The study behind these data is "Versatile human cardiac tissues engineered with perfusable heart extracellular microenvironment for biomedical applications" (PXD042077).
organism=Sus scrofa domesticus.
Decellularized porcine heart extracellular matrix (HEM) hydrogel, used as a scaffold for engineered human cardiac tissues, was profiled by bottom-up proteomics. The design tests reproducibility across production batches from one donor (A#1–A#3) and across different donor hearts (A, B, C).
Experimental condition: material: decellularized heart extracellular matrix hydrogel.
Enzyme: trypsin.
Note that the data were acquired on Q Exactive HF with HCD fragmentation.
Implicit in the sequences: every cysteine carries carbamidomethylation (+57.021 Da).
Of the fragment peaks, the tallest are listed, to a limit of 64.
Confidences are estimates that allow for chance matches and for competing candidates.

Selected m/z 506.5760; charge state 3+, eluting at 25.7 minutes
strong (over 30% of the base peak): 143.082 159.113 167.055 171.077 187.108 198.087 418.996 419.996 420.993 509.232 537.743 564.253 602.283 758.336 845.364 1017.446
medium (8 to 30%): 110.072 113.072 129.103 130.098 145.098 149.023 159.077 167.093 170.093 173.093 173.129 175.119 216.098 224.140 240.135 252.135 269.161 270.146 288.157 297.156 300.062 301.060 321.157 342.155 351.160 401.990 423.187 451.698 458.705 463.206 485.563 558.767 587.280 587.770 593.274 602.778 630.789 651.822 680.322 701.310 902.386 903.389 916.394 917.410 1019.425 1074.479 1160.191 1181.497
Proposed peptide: no confident match